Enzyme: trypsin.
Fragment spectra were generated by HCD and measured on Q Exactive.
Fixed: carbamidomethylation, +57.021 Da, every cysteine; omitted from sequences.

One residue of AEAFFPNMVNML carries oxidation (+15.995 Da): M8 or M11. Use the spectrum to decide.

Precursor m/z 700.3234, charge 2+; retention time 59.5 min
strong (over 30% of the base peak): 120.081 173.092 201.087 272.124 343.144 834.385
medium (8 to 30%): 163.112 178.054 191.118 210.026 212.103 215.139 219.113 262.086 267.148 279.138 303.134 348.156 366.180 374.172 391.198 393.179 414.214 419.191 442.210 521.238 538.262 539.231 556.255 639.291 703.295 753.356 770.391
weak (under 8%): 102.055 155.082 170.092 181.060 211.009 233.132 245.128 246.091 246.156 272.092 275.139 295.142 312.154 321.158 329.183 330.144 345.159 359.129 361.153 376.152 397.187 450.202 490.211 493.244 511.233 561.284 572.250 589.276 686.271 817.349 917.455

The modification sits at M11, so the peptide is AEAFFPNMVNM[Oxidation]L. The signal assigned to y2 at 279.138 and y3 at 393.179 is compatible with M11 and not with M8.

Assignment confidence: 0.99
Labelled peaks:
- 102.055: immonium E
- 120.081: immonium F
- 173.092: a2
- 201.087: b2
- 215.139: y2-CH4SO
- 272.124: b3
- 279.138: y2
- 329.183: y3-CH4SO
- 330.144: int EAF-H2O
- 343.144: int PNM
- 345.159: int NMV
- 348.156: int EAF
- 361.153: int VNM[Oxidation]
- 366.180: int AFF
- 376.152: y3-NH3
- 391.198: a4
- 393.179: y3
- 419.191: b4
- 442.210: int PNMV
- 490.211: int FPNM
- 556.255: int PNMVN
- 703.295: int PNMVNM[Oxidation]
- 770.391: y7-CH4SO
- 834.385: y7
- 917.455: y8-CH4SO